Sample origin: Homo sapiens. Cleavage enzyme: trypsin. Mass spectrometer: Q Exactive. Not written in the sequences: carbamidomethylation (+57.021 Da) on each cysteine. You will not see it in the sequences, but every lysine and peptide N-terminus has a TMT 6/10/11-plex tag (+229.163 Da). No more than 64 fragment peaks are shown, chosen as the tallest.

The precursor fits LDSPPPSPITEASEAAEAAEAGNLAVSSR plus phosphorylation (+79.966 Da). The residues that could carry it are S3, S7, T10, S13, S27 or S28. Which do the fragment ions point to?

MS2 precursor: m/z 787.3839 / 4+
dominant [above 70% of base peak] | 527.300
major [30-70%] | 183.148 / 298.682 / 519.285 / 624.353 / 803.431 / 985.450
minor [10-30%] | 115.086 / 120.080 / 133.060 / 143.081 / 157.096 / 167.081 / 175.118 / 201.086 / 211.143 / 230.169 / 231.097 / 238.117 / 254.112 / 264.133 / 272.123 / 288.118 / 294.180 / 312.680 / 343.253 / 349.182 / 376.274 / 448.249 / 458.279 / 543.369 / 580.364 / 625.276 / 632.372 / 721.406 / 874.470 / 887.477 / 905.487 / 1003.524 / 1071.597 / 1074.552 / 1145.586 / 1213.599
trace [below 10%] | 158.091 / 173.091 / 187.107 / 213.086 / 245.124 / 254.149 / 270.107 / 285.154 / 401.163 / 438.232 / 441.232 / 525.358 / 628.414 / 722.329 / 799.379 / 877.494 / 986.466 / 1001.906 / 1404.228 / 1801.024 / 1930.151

S3 accounts for b3 at 625.276 and b4 at 722.329, which S7 cannot do. The ions b3 at 625.276, b4 at 722.329 and b9 at 1213.599 fit S3 and not T10. There is a fit between b3 at 625.276, b4 at 722.329 and b9 at 1213.599 and S3, and none between b3 at 625.276, b4 at 722.329 and b9 at 1213.599 and S13. The peptide is LDS[+79.9663]PPPSPITEASEAAEAAEAGNLAVSSR; the site is S3.

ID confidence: high, 99%
Explained peaks: 115.086 -> int(AA-CO) | 143.081 -> int(AA) | 158.091 -> y1-NH3 | 173.091 -> int(EA-CO) | 175.118 -> y1 | 183.148 -> int(PI-CO) | 187.107 -> int(VS) | 201.086 -> int(EA) | 211.143 -> int(PI) | 213.086 -> int(TE-H2O) | 230.169 -> tag ion | 231.097 -> int(TE) | 245.124 -> y2-NH3 | 254.112 -> int(EAA-H2O) | 270.107 -> int(EAS-H2O) | 272.123 -> int(EAA) | 285.154 -> int(GNL) | 288.118 -> int(EAS) | 343.253 -> b1 | 349.182 -> y3 | 401.163 -> int(EAAE) | 441.232 -> int(PITE) | 448.249 -> y4 | 458.279 -> b2 | 519.285 -> y5 | 527.300 -> b3-H3PO4 | 624.353 -> b4-H3PO4 | 625.276 -> b3 | 632.372 -> y6 | 721.406 -> b5-H3PO4 | 722.329 -> b4 | 803.431 -> y8 | 874.470 -> y9 | 905.487 -> b7-H3PO4 | 985.450 -> b7-H2O | 1074.552 -> y11 | 1145.586 -> y12 | 1213.599 -> b9